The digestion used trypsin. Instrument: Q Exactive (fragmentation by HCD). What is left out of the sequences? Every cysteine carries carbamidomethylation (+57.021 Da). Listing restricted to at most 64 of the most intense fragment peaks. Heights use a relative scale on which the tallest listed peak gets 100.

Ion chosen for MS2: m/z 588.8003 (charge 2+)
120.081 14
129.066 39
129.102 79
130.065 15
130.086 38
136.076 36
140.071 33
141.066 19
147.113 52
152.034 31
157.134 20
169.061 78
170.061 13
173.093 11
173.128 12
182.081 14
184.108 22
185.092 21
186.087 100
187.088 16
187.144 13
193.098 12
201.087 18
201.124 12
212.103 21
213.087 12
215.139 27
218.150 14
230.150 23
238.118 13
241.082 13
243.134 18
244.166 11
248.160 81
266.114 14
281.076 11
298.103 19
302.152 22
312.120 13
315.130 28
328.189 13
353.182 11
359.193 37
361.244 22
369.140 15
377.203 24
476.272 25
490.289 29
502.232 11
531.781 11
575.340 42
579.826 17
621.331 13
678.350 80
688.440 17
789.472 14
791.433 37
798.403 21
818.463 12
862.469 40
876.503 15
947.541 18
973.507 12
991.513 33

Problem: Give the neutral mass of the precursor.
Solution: The neutral mass is 1175.586 Da, from (m/z − 1.00728) × 2.

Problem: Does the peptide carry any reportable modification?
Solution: No modifications to list.

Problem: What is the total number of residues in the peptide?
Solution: 11 residues.

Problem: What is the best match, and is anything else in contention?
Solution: GQEALGMIETK, confident, 99%

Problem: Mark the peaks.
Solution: 129.102 [y1-H2O], 130.086 [y1-NH3], 147.113 [y1], 169.061 [b2-NH3], 173.093 [int(EA-CO)], 186.087 [b2], 201.087 [int(EA)], 215.139 [int(IE-CO)], 230.150 [y2-H2O], 243.134 [int(IE)], 248.160 [y2], 298.103 [b3-NH3], 302.152 [int(LGM)], 315.130 [b3], 359.193 [y3-H2O], 369.140 [b4-NH3], 377.203 [y3], 490.289 [y4], 621.331 [y5], 678.350 [y6], 791.433 [y7], 862.469 [y8], 973.507 [y9-H2O], 991.513 [y9]
Another precursor seems to contribute: QTASTIVDLTK/2 at m/z 588.83, with 361.244 [y3], 476.272 [y4], 575.340 [y5], 789.472 [y7], 876.503 [y8], 947.541 [y9]